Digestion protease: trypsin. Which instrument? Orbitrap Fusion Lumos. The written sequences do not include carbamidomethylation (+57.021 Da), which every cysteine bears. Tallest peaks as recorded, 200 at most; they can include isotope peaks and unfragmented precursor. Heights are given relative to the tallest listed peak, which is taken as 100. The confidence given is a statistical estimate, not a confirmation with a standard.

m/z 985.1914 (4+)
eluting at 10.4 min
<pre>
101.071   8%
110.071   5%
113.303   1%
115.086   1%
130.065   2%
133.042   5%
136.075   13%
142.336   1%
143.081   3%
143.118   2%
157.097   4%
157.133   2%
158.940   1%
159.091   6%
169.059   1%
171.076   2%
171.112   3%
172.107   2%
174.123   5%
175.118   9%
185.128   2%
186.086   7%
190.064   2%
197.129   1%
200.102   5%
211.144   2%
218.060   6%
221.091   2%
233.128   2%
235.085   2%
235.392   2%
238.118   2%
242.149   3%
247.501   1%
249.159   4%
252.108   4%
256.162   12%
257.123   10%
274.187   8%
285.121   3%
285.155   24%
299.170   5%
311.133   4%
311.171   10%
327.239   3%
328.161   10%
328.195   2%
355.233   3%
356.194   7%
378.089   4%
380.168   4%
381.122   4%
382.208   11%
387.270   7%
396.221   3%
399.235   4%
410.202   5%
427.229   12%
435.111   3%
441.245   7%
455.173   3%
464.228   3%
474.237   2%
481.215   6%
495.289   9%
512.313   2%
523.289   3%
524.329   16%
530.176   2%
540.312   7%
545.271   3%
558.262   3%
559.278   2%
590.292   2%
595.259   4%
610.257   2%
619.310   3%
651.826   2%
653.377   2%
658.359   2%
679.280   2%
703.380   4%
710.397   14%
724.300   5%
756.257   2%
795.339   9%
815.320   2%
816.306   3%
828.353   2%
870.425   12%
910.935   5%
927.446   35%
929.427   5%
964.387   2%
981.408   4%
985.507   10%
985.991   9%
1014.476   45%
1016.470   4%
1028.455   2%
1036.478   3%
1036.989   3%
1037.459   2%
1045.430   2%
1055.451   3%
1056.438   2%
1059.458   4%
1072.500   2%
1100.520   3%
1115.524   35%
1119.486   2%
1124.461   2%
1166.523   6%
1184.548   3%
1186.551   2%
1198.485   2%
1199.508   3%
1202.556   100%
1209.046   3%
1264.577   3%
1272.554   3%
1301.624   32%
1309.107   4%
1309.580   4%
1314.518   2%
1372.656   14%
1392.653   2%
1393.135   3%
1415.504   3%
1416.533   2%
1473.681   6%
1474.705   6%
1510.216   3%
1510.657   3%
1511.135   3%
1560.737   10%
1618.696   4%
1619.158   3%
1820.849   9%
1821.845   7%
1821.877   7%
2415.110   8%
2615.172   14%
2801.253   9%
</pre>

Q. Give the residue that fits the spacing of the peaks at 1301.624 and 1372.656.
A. gap=71.032; residue=alanine (A); residue mass=71.037

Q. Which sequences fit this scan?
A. VGQAALYGCGCWAENTGAHNPYSTAVSTSGCGEHLVR (prob. 0.99)

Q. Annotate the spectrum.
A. 1202.56 [y11] | 1014.48 [y9] | 927.45 [y8] | 1115.52 [y10] | 1301.62 [y12] | 285.16 [b3] | 524.33 [y4] | 1372.66 [y13] | 2615.17 [y25] | 710.40 [y6] | 136.08 [immonium Y] | 427.23 [b5] | 256.16 [internal AAL] | 870.43 [y7] | 1560.74 [y15] | 328.16 [internal GQAA] | 257.12 [internal GQA] | 2801.25 [y26] | 175.12 [y1] | 1820.85 [y17] | 101.07 [immonium Q] | 2415.11 [y23] | 274.19 [y2] | 540.31 [b6] | 387.27 [y3] | 356.19 [b4] | 186.09 [internal GQ] | 1821.85 [y17 isotope] | 218.06 [internal GC] | 159.09 [immonium W] | 133.04 [immonium C(cam)] | 110.07 [immonium H] | 910.94 [y17++] | 410.20 [b5-NH3] | 200.10 [internal QA] | 399.24 [a5] | 157.10 [b2] | 380.17 [internal GAHN] | 252.11 [internal HN] | 381.12 [internal YGC] | 703.38 [b7] | 1059.46 [b20++] | 378.09 [internal CGC] | 435.11 [internal GCGC] | 1184.55 [y11-H2O] | 143.08 [internal AA] | 464.23 [y8++] | 523.29 [b6-NH3] | 171.11 [internal AV] | 558.26 [y10++] | 1036.48 [y19++] | 1100.52 [y21++] | 619.31 [internal PYSTAV] | 157.13 [internal AL-CO] | 653.38 [y5] | 328.20 [a4] | 172.11 [internal QA-CO] | 1119.49 [b11-H2O] | 143.12 [internal AV-CO] | 221.09 [internal YG] | 185.13 [internal AL] | 190.06 [internal GC-CO] | 115.09 [internal AA-CO]